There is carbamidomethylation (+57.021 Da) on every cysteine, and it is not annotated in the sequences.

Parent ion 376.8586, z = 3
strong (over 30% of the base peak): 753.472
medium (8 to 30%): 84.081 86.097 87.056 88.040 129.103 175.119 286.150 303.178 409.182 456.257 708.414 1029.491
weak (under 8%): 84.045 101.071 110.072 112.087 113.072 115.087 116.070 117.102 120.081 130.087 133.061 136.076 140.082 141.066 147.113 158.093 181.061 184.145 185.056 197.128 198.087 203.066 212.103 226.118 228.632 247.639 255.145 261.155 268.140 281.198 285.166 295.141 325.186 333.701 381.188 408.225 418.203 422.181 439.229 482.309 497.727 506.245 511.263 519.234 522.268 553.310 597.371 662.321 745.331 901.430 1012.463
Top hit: VQRPEPSCR [90%]
Calculated monoisotopic mass: 1127.5506 Da
Error: +3.0 ppm
Bonds covered: 6 of 8
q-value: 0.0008
Protein match: Microtubule-associated protein 6 (Map6, Q63560)
Residues the ladder does not order: P4-E5, S7-C8
Matched peaks: immonium E-H2O 84.045, immonium Q 101.071, immonium R-NH3 112.087, y(1)-NH3+ 158.093, y(1)+ 175.119, y(3)+ 422.181, y(8)-H2O++ 506.245, y(4)+ 519.234, y(6)+ 745.331, y(7)+ 901.430, y(8)-NH3+ 1012.463, y(8)+ 1029.491

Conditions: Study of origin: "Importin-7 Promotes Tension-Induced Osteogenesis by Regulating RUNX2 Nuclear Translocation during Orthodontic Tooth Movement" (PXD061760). Organism: Rattus norvegicus. Experimental condition: material: bone marrow mesenchymal stem cells (lysate); pull-down: anti-IPO7 antibody; extract: immunoprecipitate. Digested with trypsin. MS instrument: Q Exactive. Peaks come from MaxQuant's processed lists, in which most multiply charged fragments are given as 1+.